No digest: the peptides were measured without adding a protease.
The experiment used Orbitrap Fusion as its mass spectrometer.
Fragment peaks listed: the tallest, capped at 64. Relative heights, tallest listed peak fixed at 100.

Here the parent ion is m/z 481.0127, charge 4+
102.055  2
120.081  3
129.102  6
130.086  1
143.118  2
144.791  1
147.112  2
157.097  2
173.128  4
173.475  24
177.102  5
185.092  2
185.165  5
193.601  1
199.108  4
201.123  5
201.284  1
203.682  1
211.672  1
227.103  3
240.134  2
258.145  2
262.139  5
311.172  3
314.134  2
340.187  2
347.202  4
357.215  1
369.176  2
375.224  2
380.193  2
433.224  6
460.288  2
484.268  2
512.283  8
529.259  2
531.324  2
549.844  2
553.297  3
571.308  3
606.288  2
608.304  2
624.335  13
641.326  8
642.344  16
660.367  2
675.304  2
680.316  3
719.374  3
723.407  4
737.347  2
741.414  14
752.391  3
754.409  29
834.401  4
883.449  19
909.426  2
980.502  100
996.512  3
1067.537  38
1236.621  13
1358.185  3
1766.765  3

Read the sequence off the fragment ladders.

Precursor m/z 481.0127 at 4+ works out to 1920.022 Da neutral mass.

y ladder (C-terminus first), start = water + proton (19.018):
y1 147.112: +128.094 = K
y2 262.139: +115.027 = D
y3 375.224: +113.085 = L/I
y4 512.283: +137.059 = H
y5 641.326: +129.043 = E
y6 754.409: +113.083 = L/I
y7 883.449: +129.040 = E
y8 980.502: +97.053 = P
y9 1067.537: +87.035 = S
The gap from the last y ion to the whole peptide (MH+) is 853.49, which corresponds to unidentified residues

Take a proton (1.007) as the start and read the b series from the N-terminus:
b2 258.145: +257.138 = a gap that fits E + K, or R + T (order open)
b ion 571.308: +313.163 = unidentified residues
b ion 642.344: +71.036 = A
b ion 741.414: +99.070 = V

Given the precursor mass, the b ion at 741.414 and the y ion at 1067.537 break bonds that are 113.09 apart: L/I

That gives <gap 257.138><gap 313.163>AVLSPELEHLDK; these steps do not settle the rest. L = Leu or Ile.

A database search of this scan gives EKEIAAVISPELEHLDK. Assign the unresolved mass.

257.138 Da is EK, whose residues add up to 257.138.
313.163 Da is EIA, whose residues add up to 313.164.
The peptide's calculated mass is 1920.020 Da.

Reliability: 99%
Fragment ions: 147.112: y1, 262.139: y2, 375.224: y3, 512.283: y4, 641.326: y5, 754.409: y6, 883.449: y7, 980.502: y8, 1067.537: y9, 258.145: b2, 571.308: b5, 642.344: b6, 741.414: b7, 129.102: y1-H2O, 130.086: y1-NH3, 357.215: y3-H2O, 433.224: y7-H2O^2+, 240.134: b2-H2O, 369.176: b3-H2O, 185.092: b3-H2O^2+, 553.297: b5-H2O, 624.335: b6-H2O, 723.407: b7-H2O, 102.055: a1, 173.128: int IS-CO, 199.108: int PE-CO, 201.123: int IS, 227.103: int PE, 314.134: int SPE, 340.187: int PEL, 380.193: int LEH, 606.288: int PELEH, 719.374: int PELEHL